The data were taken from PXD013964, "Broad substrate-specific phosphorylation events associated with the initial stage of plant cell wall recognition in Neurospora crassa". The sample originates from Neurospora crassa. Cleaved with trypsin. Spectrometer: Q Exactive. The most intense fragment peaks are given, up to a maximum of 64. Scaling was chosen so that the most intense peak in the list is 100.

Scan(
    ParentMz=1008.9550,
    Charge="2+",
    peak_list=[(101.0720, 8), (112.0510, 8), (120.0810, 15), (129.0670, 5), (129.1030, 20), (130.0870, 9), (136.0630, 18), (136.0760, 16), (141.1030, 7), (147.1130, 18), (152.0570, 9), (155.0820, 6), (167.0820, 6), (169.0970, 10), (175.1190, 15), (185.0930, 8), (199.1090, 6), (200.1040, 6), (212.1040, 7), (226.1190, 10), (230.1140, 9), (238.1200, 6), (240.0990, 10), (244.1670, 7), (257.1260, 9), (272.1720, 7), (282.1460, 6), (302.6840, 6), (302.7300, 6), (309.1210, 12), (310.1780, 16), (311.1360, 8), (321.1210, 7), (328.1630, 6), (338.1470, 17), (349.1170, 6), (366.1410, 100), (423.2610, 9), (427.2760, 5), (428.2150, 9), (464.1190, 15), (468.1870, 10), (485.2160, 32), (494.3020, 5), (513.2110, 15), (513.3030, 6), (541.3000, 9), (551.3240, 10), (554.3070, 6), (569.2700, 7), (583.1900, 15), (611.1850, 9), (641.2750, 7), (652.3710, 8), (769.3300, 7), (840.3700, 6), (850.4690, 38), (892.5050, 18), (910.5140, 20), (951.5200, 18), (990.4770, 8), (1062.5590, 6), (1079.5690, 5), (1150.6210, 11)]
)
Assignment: [-17.0265]-QQS[+79.9663]GFQQAQTPTTGALYK, 0.99
Modified residues: cyclisation to pyroglutamate on the N-terminus and phosphorylation on S3
Elemental formula: C85H130N23O32P
Mass error: -1.8 ppm
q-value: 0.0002
Protein match: C6 transcription factor (NCU00155, Q7RXQ3)
Location: 882-899
Annotated peaks: imm. Q 101.0720, imm. F 120.0810, int GA 129.0670, y1-H2O 129.1030, y1-NH3 130.0870, imm. Y 136.0760, y1 147.1130, int TP 199.1090, int QA 200.1040, a2 212.1040, int QT 230.1140, b2 240.0990, int QQ 257.1260, b3-H3PO4 309.1210, y2 310.1780, int QQA 328.1630, b4-H3PO4 366.1410, y3 423.2610, int QTPT 428.2150, b4 464.1190, y4 494.3020, b5-H3PO4 513.2110, int PTTGAL 541.3000, y5 551.3240, a5 583.1900, b5 611.1850, b6-H3PO4 641.2750, y6 652.3710, b7-H3PO4 769.3300, b8-H3PO4 840.3700, y8 850.4690, y9 951.5200, y10-NH3 1062.5590, y10 1079.5690, y11 1150.6210